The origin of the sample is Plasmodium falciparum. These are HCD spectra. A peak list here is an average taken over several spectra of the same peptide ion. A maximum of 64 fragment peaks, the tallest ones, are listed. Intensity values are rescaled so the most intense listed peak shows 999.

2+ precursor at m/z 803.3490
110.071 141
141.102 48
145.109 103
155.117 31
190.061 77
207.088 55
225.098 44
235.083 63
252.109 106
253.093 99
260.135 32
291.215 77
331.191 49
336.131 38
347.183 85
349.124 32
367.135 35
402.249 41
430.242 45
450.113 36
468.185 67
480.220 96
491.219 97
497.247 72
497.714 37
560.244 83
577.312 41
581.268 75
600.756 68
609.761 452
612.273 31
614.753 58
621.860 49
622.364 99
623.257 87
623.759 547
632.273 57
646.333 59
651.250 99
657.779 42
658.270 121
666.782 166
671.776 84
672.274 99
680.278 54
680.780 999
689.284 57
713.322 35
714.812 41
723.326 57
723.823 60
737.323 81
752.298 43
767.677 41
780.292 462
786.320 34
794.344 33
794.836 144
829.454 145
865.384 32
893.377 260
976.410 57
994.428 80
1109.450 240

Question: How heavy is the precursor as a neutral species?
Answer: 1604.683 Da, where the mass equals 2 times (m/z − 1.00728).

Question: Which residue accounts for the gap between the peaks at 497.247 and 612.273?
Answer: Gap 115.026: aspartate (D), residue mass 115.027.

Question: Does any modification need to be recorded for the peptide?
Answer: Yes. The peptide carries the following: an iTRAQ 4-plex tag on the N-terminus, carbamidomethylation on C2 and carbamidomethylation on C3.

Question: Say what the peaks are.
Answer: 497.247 y4, 612.273 y5 +D, 713.322 y6 +T, 331.191 b1 +(itraq4)-W, 491.219 b2 +C(cam), 651.250 b3 +C(cam), 780.292 b4 +E, 893.377 b5 +I, 994.428 b6 +T, 1109.450 b7 +D, 623.759 b8++ +H, 680.780 b9++ +N, 737.323 b10++ +I, 480.220 y4-NH3, 976.410 b6-H2O, 614.753 b8-H2O++, 671.776 b9-H2O++, 672.274 b9-NH3++, 623.257 a3, 752.298 a4, 865.384 a5, 794.344 parent-H2O++, 794.836 parent-NH3++, 225.098 DH-CO internal, 252.109 HN internal, 253.093 DH internal, 367.135 DHN internal, 450.113 C(cam)C(cam)E internal, 468.185 TDHN internal, 110.071 imm(H), 145.109 tag ion

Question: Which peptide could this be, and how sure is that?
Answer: (itraq4)-WC(cam)C(cam)EITDHNIN
Confidence: confident

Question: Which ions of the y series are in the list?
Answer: y4, y5 and y6.

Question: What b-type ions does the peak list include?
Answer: b1, b2, b3, b4, b5, b6, b7, b8, b9 and b10.